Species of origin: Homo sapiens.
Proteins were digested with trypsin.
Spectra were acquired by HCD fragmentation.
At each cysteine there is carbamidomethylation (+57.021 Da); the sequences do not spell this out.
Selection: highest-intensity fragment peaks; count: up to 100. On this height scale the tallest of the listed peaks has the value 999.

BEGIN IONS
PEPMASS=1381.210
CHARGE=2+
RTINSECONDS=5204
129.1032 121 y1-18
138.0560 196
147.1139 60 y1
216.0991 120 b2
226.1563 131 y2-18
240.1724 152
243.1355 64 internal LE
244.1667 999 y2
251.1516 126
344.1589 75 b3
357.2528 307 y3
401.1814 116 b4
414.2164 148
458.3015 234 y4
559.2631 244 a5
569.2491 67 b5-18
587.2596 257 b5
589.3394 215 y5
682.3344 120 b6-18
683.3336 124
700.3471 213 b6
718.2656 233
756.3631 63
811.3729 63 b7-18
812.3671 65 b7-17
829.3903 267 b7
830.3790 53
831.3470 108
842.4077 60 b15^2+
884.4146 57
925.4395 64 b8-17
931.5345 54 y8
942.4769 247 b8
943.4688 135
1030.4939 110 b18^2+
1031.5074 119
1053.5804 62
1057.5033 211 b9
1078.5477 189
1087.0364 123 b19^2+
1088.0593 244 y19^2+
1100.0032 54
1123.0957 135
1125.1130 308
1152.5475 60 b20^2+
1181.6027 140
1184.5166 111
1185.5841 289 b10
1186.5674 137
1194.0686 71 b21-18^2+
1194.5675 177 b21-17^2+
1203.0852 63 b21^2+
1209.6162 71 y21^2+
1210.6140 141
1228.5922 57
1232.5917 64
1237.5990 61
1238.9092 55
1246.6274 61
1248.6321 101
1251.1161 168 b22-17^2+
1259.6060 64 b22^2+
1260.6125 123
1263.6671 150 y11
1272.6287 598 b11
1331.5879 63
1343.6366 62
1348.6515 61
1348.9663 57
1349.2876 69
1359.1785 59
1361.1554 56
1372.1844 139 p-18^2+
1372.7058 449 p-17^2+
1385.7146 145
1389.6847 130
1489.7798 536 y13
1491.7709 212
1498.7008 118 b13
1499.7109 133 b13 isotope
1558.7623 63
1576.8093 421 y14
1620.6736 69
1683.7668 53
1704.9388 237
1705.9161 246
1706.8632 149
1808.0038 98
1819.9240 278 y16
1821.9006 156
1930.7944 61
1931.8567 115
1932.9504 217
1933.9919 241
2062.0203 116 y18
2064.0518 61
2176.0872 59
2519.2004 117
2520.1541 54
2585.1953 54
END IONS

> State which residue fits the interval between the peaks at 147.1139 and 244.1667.
Delta = 97.0528; match: proline (P) (residue mass 97.0528).

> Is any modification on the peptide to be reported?
No reportable modification.

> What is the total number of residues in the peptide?
24 amino acid residues.

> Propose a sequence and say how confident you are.
SQQGWLEIDKSPEGQFTQLMTLPK - almost certain

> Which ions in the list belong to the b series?
b2, b3, b4, b5, b6, b7, b8, b9, b10, b11, b13, b15, b18, b19, b20, b21 and b22.